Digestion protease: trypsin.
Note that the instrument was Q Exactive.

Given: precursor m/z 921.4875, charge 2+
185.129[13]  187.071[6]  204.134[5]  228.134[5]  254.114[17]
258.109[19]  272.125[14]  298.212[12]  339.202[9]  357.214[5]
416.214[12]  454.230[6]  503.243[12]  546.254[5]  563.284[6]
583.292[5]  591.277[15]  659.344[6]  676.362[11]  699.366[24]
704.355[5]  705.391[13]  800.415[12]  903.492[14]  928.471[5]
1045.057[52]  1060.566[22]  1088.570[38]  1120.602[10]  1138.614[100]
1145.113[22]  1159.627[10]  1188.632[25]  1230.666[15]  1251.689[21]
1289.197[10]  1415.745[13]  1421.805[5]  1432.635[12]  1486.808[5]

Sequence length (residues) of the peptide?
18 amino acid residues.

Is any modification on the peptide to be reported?
None.

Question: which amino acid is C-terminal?
Residue: lysine (K).

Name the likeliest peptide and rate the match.
GEAYGLLPIQTPVSPDGK (confident)

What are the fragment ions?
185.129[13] [none]  187.071[6] [b2]  204.134[5] [y2]  228.134[5] [none]  254.114[17] [none]
258.109[19] [b3]  272.125[14] [none]  298.212[12] [none]  339.202[9] [internal-PIQ]  357.214[5] [none]
416.214[12] [y4]  454.230[6] [none]  503.243[12] [y5]  546.254[5] [none]  563.284[6] [a6]
583.292[5] [none]  591.277[15] [b6]  659.344[6] [none]  676.362[11] [a7]  699.366[24] [y7]
704.355[5] [b7]  705.391[13] [none]  800.415[12] [y8]  903.492[14] [none]  928.471[5] [y9]
1045.057[52] [none]  1060.566[22] [none]  1088.570[38] [none]  1120.602[10] [y11-H2O]  1138.614[100] [y11]
1145.113[22] [none]  1159.627[10] [none]  1188.632[25] [none]  1230.666[15] [none]  1251.689[21] [y12]
1289.197[10] [none]  1415.745[13] [none]  1421.805[5] [y14]  1432.635[12] [none]  1486.808[5] [none]

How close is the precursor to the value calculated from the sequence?
The m/z calculates to 921.4858, so the error is +1.8 ppm.